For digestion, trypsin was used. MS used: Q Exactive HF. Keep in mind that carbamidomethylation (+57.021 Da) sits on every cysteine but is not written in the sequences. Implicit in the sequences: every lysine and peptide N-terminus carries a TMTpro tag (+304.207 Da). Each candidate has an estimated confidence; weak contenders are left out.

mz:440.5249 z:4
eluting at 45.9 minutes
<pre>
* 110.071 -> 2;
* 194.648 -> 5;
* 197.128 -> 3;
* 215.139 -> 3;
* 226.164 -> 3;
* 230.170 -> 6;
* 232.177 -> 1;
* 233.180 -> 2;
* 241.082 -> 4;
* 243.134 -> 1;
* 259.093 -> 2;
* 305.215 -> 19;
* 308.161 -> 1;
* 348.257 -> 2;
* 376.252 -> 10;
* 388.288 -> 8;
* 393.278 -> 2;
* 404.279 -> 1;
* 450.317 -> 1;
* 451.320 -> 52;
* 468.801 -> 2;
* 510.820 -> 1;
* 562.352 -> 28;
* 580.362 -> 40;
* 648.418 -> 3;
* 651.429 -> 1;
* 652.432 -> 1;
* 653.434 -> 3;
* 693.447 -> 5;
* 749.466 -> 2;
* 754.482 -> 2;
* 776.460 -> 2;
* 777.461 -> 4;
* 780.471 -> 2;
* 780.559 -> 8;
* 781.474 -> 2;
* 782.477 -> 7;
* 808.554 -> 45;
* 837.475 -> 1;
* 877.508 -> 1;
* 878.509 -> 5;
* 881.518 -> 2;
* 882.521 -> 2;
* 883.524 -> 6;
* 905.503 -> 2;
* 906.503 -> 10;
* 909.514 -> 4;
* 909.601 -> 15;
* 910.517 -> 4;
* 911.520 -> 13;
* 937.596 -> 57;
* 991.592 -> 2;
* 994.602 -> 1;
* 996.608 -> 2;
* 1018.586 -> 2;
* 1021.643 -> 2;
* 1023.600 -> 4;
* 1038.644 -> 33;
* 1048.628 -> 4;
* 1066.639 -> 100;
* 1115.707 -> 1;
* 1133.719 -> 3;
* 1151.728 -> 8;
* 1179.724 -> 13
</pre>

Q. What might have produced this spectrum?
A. AKEELEK (very high)

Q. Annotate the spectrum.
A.
- 1066.639: b4
- 937.596: b3
- 451.320: y1
- 808.554: b2
- 580.362: y2
- 1038.644: a4
- 562.352: y2-H2O
- 305.215: intact tag
- 909.601: a3
- 1179.724: b5
- 376.252: b1
- 780.559: a2
- 1151.728: a5
- 693.447: y3
- 241.082: int(EE-H2O)
- 1048.628: b4-H2O
- 226.164: y1++
- 215.139: int(EL-CO)
- 348.257: a1
- 259.093: int(EE)
- 243.134: int(EL)